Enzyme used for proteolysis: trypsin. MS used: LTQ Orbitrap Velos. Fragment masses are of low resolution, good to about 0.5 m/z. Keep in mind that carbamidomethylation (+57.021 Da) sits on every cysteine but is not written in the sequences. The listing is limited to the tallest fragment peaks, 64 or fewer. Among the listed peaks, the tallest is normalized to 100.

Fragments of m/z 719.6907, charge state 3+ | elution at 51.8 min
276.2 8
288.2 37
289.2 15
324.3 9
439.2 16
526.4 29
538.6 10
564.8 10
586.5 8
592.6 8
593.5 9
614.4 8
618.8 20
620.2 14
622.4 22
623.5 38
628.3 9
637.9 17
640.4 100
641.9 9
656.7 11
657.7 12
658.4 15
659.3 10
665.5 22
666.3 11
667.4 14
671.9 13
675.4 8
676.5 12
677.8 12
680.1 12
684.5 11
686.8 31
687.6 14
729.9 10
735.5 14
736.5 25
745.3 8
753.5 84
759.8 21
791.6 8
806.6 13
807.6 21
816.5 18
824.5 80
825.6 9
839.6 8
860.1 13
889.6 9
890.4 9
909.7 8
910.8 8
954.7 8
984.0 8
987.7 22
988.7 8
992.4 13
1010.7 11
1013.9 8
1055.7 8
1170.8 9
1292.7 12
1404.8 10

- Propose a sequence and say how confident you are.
  LNIAREEQDTYALNSYTR
Certainty: firm
Alternative assignments: none close

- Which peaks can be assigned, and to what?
  640.4 → y5
753.5 → y6
824.5 → y7
623.5 → y5-NH3
526.4 → y4
736.5 → y6-NH3
987.7 → y8
622.4 → y5-H2O
759.8 → b13^2
816.5 → b14^2
439.2 → y3
667.4 → b11^2
735.5 → y6-H2O
860.1 → b15^2
992.4 → b17^2
1404.8 → b12
825.6 → y7 iso1
593.5 → y10-H2O^2
1170.8 → b10
324.3 → b3-NH3
954.7 → b8
988.7 → y8 iso1
276.2 → y2
1013.9 → y17-H2O^2